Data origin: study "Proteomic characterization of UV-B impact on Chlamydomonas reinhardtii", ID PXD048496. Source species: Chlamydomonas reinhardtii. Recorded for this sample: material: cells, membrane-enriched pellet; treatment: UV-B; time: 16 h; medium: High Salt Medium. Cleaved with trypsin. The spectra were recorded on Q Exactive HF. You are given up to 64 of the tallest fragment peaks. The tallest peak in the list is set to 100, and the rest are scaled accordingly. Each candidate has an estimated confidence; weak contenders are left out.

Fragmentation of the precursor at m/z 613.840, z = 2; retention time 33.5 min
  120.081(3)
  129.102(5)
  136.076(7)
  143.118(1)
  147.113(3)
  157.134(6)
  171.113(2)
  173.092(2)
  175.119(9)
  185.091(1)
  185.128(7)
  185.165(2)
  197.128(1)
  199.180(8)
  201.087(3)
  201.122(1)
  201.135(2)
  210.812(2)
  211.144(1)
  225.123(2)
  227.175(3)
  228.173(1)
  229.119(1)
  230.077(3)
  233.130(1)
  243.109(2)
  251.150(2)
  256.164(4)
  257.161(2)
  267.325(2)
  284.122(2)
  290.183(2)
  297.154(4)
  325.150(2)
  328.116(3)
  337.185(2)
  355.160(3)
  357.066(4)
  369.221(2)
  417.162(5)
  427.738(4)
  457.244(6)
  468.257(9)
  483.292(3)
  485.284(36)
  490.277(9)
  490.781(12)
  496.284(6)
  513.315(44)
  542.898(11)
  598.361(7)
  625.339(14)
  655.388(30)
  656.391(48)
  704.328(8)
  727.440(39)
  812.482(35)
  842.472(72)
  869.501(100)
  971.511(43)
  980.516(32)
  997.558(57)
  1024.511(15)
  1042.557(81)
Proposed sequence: ALAEDTLPAGLR (99%)
Modified residues: none
Formula: C53H91N15O18
Theoretical neutral mass: 1225.6667 Da
Explained intensity: 38%
Backbone bonds with an ion: 6 of 11
Source protein: Cytochrome P450 (CHLRE_01g027550v5, A0A2K3E6G3)
Neutral mass: 1225.665 Da
Order not fixed by the main ion series: A1-L2, T6-L7, P8-L11
Fragment annotation:
  120.081(3) unknown
  129.102(5) unknown
  136.076(7) unknown
  143.118(1) unknown
  147.113(3) unknown
  157.134(6) a2
  171.113(2) unknown
  173.092(2) unknown
  175.119(9) y1
  185.091(1) unknown
  185.128(7) b2
  185.165(2) unknown
  197.128(1) unknown
  199.180(8) unknown
  201.087(3) unknown
  201.122(1) unknown
  201.135(2) unknown
  210.812(2) unknown
  211.144(1) unknown
  225.123(2) unknown
  227.175(3) unknown
  228.173(1) a3
  229.119(1) unknown
  230.077(3) unknown
  233.130(1) unknown
  243.109(2) unknown
  251.150(2) unknown
  256.164(4) b3
  257.161(2) unknown
  267.325(2) unknown
  284.122(2) unknown
  290.183(2) unknown
  297.154(4) unknown
  325.150(2) unknown
  328.116(3) unknown
  337.185(2) unknown
  355.160(3) unknown
  357.066(4) unknown
  369.221(2) unknown
  417.162(5) int AEDT
  427.738(4) unknown
  457.244(6) unknown
  468.257(9) unknown
  483.292(3) unknown
  485.284(36) unknown
  490.277(9) unknown
  490.781(12) unknown
  496.284(6) y5-17
  513.315(44) y5
  542.898(11) unknown
  598.361(7) unknown
  625.339(14) unknown
  655.388(30) unknown
  656.391(48) unknown
  704.328(8) unknown
  727.440(39) y7
  812.482(35) unknown
  842.472(72) y8
  869.501(100) unknown
  971.511(43) y9
  980.516(32) unknown
  997.558(57) unknown
  1024.511(15) unknown
  1042.557(81) y10